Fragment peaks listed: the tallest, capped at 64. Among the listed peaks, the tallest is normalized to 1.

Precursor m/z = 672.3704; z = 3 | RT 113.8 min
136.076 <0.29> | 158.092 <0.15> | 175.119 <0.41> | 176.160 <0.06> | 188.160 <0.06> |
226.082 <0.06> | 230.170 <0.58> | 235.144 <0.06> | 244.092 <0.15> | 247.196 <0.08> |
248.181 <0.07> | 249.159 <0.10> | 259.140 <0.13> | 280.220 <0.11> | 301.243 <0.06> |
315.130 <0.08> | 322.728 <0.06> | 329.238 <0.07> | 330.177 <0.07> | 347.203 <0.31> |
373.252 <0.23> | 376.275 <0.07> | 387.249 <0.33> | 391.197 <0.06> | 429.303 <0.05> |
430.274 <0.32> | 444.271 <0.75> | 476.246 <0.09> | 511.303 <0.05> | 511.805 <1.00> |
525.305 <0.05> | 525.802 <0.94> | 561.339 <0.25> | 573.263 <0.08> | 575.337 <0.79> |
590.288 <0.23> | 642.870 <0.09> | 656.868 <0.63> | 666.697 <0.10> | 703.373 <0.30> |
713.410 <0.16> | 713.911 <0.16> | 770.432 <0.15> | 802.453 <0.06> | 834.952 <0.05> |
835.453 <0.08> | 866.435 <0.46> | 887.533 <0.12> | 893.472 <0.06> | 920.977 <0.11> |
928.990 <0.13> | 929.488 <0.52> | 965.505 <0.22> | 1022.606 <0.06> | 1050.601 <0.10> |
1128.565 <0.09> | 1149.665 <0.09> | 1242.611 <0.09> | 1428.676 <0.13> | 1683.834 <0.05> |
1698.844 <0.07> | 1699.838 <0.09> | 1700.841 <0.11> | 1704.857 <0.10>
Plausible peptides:
  [TMT6plex]-K[TMT6plex]GENYVYINEATR (0.99)
Mods: a TMT 6/10/11-plex tag on the N-terminus and a TMT 6/10/11-plex tag on K1
Molecular formula: C84[13C]8H145N21[15N]2O27
Explained intensity: 68%
Bonds covered: 11 of 12
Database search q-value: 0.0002
Source protein: Epiplakin (EPPK1, P58107)
Taxon: Homo sapiens
Ion assignments:
175.119: y1
347.203: y3
476.246: y4
590.288: y5
703.373: y6
866.435: y7
965.505: y8
1128.565: y9
1242.611: y10
1428.676: y12
322.728: b2(2+)
387.249: b3(2+)
887.533: b4
444.271: b4(2+)
1050.601: b5
525.802: b5(2+)
1149.665: b6
575.337: b6(2+)
656.868: b7(2+)
713.410: b8(2+)
770.432: b9(2+)
834.952: b10(2+)
158.092: y1-NH3
259.140: y2-NH3
330.177: y3-NH3
573.263: y5-NH3
1022.606: a5
666.697: precursor-NH3(3+)
226.082: EN-H2O internal
244.092: EN internal
315.130: NEA internal
391.197: YIN internal
136.076: immonium Y
230.170: whole tag
713.911: b8(2+) M+1
835.453: b10(2+) M+1

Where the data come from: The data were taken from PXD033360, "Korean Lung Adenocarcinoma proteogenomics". Sample origin: Homo sapiens. The protease used was trypsin. Note that the data were acquired on Q Exactive with HCD fragmentation.